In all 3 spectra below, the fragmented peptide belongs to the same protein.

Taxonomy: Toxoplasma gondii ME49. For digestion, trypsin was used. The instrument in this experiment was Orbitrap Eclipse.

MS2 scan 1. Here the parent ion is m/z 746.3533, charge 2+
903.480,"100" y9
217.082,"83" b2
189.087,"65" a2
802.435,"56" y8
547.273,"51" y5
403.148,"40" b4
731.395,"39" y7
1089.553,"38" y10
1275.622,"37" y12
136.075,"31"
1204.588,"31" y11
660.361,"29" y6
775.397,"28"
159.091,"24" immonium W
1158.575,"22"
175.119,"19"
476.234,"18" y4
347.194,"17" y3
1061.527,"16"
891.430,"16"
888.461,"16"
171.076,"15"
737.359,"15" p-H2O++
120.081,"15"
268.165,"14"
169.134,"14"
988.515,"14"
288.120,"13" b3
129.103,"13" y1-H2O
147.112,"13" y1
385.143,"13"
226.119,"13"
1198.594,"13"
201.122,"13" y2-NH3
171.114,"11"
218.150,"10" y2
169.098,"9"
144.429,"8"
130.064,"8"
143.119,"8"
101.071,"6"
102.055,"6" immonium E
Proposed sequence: SEADWTAAIAEEAK, 99%

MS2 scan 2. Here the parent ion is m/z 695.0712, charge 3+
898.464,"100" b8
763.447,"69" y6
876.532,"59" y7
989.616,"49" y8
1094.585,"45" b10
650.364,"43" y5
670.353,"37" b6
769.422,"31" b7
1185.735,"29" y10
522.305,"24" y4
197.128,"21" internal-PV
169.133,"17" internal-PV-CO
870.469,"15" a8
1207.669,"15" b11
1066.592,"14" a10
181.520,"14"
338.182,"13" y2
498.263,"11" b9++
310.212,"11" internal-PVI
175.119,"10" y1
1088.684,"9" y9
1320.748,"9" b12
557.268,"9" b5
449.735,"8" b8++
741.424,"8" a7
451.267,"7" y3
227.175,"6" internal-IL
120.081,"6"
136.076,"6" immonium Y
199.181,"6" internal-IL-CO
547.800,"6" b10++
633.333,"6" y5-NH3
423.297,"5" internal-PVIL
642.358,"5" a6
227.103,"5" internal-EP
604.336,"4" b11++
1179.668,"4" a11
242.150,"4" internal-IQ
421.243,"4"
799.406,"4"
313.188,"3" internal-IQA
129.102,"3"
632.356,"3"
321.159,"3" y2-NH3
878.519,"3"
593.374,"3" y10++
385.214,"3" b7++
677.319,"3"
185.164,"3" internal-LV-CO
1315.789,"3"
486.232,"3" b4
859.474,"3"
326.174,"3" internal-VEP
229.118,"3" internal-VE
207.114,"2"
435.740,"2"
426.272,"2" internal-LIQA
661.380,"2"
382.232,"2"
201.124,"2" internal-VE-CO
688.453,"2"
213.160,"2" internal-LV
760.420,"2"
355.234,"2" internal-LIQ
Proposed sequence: AREEALVEPVILIQALYR, 99%

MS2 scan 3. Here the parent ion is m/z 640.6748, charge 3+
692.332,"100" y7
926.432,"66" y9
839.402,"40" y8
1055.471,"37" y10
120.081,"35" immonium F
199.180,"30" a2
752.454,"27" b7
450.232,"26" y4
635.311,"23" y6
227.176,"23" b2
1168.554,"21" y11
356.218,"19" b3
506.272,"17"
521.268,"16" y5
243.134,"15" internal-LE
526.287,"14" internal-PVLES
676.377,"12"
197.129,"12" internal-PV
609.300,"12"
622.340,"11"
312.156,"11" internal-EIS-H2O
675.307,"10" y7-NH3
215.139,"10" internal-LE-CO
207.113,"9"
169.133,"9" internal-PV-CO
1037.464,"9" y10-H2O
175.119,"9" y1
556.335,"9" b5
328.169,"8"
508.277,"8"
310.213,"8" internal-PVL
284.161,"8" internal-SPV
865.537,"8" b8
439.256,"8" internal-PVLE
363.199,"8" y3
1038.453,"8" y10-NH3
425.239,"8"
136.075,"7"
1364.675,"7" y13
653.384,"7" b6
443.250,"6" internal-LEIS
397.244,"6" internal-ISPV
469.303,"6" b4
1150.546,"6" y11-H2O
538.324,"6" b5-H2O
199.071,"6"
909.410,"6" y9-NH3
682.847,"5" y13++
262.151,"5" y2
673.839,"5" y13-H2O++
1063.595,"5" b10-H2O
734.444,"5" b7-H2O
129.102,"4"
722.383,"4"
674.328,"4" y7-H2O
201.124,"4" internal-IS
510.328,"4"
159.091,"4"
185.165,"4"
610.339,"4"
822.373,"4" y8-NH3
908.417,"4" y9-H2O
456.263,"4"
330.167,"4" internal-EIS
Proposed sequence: ILEISPVLESFGNASTSR, 99%

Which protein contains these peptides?
Myosin G (TGME49_314780, A0A125YV37).